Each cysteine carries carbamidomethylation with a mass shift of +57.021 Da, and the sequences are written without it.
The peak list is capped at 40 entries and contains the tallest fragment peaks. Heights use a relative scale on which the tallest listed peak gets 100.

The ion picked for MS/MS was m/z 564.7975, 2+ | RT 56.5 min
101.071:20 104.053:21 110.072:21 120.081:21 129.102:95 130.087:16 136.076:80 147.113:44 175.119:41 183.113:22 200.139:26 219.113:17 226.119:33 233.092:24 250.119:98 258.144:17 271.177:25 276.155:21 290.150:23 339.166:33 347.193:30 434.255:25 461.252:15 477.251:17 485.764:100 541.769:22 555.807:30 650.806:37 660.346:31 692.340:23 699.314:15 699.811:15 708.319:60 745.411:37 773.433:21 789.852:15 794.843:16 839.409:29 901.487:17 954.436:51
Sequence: ASPQAADLLDK (0.90)
Mods: none
Elemental formula: C48H81N13O18
Monoisotopic mass: 1127.5823 Da
Error: -1.6 ppm
Bond coverage: 3 of 10
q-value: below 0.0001
Protein match: Mitogen-activated protein kinase 13 (Mapk13, Q9Z1B7)
Protein positions: 277-287
Precursor neutral mass: 1127.580 Da
Residues whose order the peaks leave open: A1-S2, P3-Q4, A5-D10
Peaks accounted for:
y9++	485.764
y1-H2O	129.102
y1	147.113
y7	745.411
immonium Q	101.071
y9-NH3++	477.251
y1-NH3	130.087
Likely also present: QVQLAQWQK, 2+, precursor 564.81. Ions: y3 461.252, y5 660.346, y6 773.433, y7 901.487

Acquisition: Organism(s): Mus musculus. MTBE/MeOH/NH4Cl extraction; protein pellet lysed in urea, reduced, alkylated, trypsin digested, C18 desalted; nanoLC Q Exactive HF-X, DDA, positive mode. Recorded for this sample: genotype: wild type; health: healthy. Protease: trypsin. Precursors were fragmented using HCD; instrument: Q Exactive HF-X.